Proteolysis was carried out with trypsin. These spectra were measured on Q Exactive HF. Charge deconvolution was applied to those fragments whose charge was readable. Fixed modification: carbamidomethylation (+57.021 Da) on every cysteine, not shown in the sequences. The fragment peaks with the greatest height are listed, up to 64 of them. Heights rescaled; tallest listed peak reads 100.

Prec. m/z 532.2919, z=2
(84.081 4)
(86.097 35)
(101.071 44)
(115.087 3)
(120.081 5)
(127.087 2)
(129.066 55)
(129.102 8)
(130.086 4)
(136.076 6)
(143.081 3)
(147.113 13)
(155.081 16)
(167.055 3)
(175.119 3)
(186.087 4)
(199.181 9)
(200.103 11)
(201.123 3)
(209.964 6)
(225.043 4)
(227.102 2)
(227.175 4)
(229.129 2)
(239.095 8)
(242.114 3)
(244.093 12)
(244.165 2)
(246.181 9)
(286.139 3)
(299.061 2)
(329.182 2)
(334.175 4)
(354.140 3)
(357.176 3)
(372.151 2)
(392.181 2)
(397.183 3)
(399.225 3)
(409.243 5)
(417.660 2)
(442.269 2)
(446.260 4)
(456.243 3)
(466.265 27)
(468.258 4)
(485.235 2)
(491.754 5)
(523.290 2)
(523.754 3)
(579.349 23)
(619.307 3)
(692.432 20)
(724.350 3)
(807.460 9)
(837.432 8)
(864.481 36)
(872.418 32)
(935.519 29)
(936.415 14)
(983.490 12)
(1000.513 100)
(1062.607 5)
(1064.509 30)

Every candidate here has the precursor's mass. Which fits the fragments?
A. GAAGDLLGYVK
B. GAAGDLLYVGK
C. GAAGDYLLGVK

Answer: A

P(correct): 0.99
Peak assignments:
| m/z | ion |
|---|---|
| 147.11 | y(1) |
| 246.18 | y(2) |
| 409.24 | y(3) |
| 466.27 | y(4) |
| 579.35 | y(5) |
| 692.43 | y(6) |
| 807.46 | y(7) |
| 864.48 | y(8) |
| 935.52 | y(9) |
| 468.26 | y(9)++ |
| 129.07 | b(2) |
| 200.10 | b(3) |
| 372.15 | b(5) |
| 485.24 | b(6) |
| 129.10 | y(1)-H2O |
| 130.09 | y(1)-NH3 |
| 354.14 | b(5)-H2O |
| 101.07 | a(2) |
| 523.29 | prec-H2O++ |
| 115.09 | int. AA-CO |
| 143.08 | int. AA |
| 199.18 | int. LL-CO |
| 227.18 | int. LL |
| 244.09 | int. AGD |
| 286.14 | int. GDL |
| 334.18 | int. LGY |
| 357.18 | int. AGDL |
| 399.23 | int. GDLL |
| 84.08 | imm. K-NH3 |
| 86.10 | imm. L/I |
| 136.08 | imm. Y |